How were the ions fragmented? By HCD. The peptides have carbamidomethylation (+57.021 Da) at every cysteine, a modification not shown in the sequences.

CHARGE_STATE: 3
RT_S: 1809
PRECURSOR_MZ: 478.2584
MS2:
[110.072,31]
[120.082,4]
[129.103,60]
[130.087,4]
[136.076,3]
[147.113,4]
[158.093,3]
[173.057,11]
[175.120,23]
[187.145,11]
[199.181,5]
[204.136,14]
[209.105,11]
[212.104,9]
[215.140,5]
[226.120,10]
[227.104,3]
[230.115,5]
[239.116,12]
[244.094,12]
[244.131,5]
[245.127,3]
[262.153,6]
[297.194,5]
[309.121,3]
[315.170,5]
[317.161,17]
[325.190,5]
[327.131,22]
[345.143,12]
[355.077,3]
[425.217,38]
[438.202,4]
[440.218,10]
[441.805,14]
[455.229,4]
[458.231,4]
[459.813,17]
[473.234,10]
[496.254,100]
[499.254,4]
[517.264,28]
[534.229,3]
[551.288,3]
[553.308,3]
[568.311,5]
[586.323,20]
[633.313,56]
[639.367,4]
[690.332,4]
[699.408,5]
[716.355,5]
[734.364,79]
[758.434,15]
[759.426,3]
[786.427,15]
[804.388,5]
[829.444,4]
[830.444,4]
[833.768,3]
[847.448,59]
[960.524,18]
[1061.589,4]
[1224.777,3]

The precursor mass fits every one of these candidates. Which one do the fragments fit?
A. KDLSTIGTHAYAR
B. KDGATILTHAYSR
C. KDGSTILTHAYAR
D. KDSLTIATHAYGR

It's B: KDGATILTHAYSR. b and y ions matched: 2 for A, 14 for B, 2 for C and 2 for D.

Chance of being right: 0.99
Identified fragments:
| m/z | ion |
|---|---|
| 110.07 | Imm-H |
| 136.08 | Imm-Y |
| 158.09 | y1-NH3 |
| 173.06 | DG internal |
| 175.12 | y1 |
| 187.15 | TI-CO internal |
| 209.11 | HA internal |
| 212.10 | GAT-H2O internal |
| 215.14 | TI internal |
| 226.12 | b2-H2O |
| 227.10 | b2-NH3 |
| 230.12 | GAT internal |
| 239.12 | TH internal |
| 244.09 | DGA internal |
| 244.13 | b2 |
| 245.13 | y2-NH3 |
| 262.15 | y2 |
| 317.16 | y5++ |
| 345.14 | DGAT internal |
| 425.22 | y3 |
| 455.23 | b5-H2O |
| 473.23 | b5 |
| 496.25 | y4 |
| 568.31 | b6-H2O |
| 586.32 | b6 |
| 633.31 | y5 |
| 699.41 | b7 |
| 716.36 | y6-H2O |
| 734.36 | y6 |
| 829.44 | y7-H2O |
| 847.45 | y7 |
| 960.52 | y8 |
| 1061.59 | y9 |